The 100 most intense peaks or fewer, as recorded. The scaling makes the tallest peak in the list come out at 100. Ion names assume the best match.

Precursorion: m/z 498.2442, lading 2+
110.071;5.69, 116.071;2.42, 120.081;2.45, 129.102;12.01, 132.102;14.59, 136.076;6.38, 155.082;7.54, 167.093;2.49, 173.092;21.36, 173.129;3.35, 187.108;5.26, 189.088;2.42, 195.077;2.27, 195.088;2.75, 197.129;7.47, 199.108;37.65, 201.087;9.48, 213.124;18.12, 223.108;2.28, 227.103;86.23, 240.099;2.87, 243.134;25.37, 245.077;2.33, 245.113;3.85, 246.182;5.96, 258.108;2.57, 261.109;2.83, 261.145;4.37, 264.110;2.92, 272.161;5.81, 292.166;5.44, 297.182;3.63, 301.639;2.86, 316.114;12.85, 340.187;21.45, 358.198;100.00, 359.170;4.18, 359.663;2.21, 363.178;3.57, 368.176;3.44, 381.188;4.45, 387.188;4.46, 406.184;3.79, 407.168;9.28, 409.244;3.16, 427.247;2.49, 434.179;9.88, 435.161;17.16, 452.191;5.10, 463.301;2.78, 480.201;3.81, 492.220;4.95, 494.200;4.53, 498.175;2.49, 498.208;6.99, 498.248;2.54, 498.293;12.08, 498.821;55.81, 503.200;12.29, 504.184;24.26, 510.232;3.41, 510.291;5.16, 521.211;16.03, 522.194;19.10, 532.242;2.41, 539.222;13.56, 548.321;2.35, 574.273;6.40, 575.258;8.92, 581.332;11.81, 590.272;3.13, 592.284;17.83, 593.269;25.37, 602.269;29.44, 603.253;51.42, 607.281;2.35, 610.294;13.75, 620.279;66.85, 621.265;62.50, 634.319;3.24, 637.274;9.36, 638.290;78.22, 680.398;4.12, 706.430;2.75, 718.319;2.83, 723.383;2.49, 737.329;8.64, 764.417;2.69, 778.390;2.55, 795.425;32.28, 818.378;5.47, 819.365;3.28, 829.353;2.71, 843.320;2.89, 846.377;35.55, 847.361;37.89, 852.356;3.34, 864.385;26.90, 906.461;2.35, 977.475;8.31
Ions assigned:
ion	m/z
y3	358.198
int PE	227.103
b6	638.290
b6-H2O	620.279
b6-NH3	621.265
b8-NH3	847.361
int PE-CO	199.108
b8-H2O	846.377
b8	864.385
y2-H2O	243.134
y3-H2O	340.187
b5-NH3	522.194
b4-NH3	435.161
b5-H2O	521.211
y1	132.102
a6	610.294
b5	539.222
b4-H2O	434.179
int VP	197.129
imm. H	110.071
int SV	187.108
b4	452.191
int GHSV	381.188
y2	261.145
b7-H2O++	359.170
b7++	368.176
b2-H2O	240.099
b7-NH3	718.319
b5-H2O++	261.109
int GH	195.088
b2	258.108
prec++	498.248
int GH-CO	167.093
b7-NH3++	359.663
Rank 1: QEGHSVPEI
Confidence: confident
Other candidates: none
Modifications: none
Calculated mass: 994.4720 Da
Mass error: +1.9 ppm
Explained intensity: 57%
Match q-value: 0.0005
Protein: Serine/threonine-protein kinase 17A (STK17A, Q9UEE5)
Position in protein: 344-352
Organism: Homo sapiens
Further peaks fit a co-eluting peptide: AEDVATYKV, 2+, precursor 498.26. Ions: b2 201.087, y2 246.182, b3 316.114, y3 409.244, y4 510.291, y5 581.332, y6 680.398, y7 795.425

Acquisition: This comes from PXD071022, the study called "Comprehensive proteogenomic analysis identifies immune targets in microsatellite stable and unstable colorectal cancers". Material from Homo sapiens was analysed. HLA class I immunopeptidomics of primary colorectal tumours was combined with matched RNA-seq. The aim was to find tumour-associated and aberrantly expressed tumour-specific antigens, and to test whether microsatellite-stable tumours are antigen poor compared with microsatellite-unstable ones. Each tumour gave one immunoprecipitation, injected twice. The samples were not digested with a protease. The peptides were measured on Orbitrap Ascend.